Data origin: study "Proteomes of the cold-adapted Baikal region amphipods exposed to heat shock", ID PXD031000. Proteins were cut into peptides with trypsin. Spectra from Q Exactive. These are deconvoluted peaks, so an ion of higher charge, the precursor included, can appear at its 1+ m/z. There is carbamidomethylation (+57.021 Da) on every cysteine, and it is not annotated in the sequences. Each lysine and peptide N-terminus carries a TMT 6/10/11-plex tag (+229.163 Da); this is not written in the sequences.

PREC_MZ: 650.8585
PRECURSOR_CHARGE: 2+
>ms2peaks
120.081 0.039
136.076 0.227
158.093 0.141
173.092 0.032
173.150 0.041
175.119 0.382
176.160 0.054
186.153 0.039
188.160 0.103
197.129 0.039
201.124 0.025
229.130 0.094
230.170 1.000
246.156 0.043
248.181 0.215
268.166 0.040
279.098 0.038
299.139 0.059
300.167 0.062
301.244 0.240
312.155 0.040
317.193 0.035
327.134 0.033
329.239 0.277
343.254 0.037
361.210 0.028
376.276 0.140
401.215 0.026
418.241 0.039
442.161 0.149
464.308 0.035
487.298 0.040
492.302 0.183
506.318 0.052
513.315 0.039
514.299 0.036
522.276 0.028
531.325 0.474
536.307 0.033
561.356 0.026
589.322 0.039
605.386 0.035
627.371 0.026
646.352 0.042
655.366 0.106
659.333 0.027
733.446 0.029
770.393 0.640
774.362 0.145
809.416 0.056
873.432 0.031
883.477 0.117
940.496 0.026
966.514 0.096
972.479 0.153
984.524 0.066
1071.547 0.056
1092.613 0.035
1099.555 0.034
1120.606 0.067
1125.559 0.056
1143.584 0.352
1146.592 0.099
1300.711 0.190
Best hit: VYYDLTAAR (prob. 99%)
PTMs: only the fixed ones; Molecular formula: C57[13C]4H94N13[15N]O17; Share of listed intensity explained: 71%; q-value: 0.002; Neutral mass: 1299.702 Da
Peaks accounted for:
immonium Y	136.076
y1-NH3	158.093
int TA	173.092
y1	175.119
y2-NH3	229.130
intact tag	230.170
y2	246.156
int YD	279.098
int YY-CO	299.139
y3-NH3	300.167
a1	301.244
y3	317.193
int YY	327.134
b1	329.239
y4-NH3	401.215
y4	418.241
int YYD	442.161
a2	464.308
b2	492.302
y5-H2O	513.315
y5-NH3	514.299
y5	531.325
a3	627.371
y6	646.352
b3	655.366
b4	770.393
y7	809.416
b5	883.477
b6-H2O	966.514
y8	972.479
b6	984.524
p	1300.711